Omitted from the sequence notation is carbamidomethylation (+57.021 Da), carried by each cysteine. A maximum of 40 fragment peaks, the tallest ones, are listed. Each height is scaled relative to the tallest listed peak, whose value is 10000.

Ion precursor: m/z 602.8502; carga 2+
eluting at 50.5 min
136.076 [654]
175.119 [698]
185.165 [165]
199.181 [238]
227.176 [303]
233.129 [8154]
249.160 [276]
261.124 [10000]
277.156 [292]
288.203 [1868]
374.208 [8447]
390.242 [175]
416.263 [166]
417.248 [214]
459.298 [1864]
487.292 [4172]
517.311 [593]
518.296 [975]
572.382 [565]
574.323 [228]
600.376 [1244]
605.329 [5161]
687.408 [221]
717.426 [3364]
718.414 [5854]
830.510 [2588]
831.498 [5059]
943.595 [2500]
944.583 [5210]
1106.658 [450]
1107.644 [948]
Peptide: PYLLISTQ(+0.98)IR
Chance of being right: 99%
Not ruled out: none close
Modified residues: deamidation on Q8
Formula: C56H93N13O16
Mass error: -0.4 ppm
Explained intensity: 86%
Protein match: GTP cyclohydrolase 1 feedback regulatory protein (GCHFR, P30047)
Location: 2-11
Protein's organism: Homo sapiens
Precursor neutral mass: 1203.686 Da
Order not shown by the fragments: none
Fragment assignments:
| m/z | ion |
|---|---|
| 136.076 | Y immonium |
| 175.119 | y1 |
| 199.181 | internal-LL-CO |
| 227.176 | internal-LL |
| 233.129 | a2 |
| 249.160 | internal-YL-CO |
| 261.124 | b2 |
| 277.156 | internal-YL |
| 288.203 | y2 |
| 374.208 | b3 |
| 390.242 | internal-YLL |
| 417.248 | y3 |
| 459.298 | a4 |
| 487.292 | b4 |
| 518.296 | y4 |
| 572.382 | a5 |
| 600.376 | b5 |
| 605.329 | y5 |
| 687.408 | b6 |
| 718.414 | y6 |
| 831.498 | y7 |
| 944.583 | y8 |
| 1107.644 | y9 |

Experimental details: The origin of the sample is Homo sapiens. The proteins underwent trypsin digestion. Spectra were acquired by HCD fragmentation.